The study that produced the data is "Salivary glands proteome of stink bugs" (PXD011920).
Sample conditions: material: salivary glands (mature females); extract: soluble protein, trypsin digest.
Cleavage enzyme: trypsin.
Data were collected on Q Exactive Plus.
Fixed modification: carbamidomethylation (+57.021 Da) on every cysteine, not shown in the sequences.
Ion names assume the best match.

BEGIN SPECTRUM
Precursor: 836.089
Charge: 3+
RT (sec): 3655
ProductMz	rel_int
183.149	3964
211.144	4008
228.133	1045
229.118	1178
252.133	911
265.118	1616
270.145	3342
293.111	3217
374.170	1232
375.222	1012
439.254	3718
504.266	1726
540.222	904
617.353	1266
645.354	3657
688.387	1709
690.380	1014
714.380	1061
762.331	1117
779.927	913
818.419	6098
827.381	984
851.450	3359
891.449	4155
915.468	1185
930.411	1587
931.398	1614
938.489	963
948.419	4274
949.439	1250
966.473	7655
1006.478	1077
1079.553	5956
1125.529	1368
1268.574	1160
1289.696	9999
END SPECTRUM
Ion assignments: y3 +VEK = 375.222, y4 +E = 504.266, y5 +L = 617.353, y6 +A = 688.387, y7 +Y = 851.450, y8 +D = 966.473, y9 +L = 1079.553, y11 +PL = 1289.696, y11++ = 645.354, y14++ +PAT = 779.927, b2 +EY = 293.111, b6 = 762.331, b7 +W = 948.419, y8-NH3 = 949.439, b3-H2O = 374.170, b7-H2O = 930.411, b7-NH3 = 931.398, a2 = 265.118, int PL-CO = 183.149, int PL = 211.144, int VQ = 228.133, int LD = 229.118, int PAT-H2O = 252.133, int PAT = 270.145, int PLLD = 439.254
Rank 1: EYVQQNWPATPLLDYALEVEK (99%)
Modifications: none
Molecular formula: C116H172N26O36
Calculated mass: 2505.2428 Da
Intensity explained: 78%
Backbone bonds with an ion: 11 of 20
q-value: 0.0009
Residues the ladder does not order: E1-Y2, V3-N6, P8-T10, P11-L12, V19-K21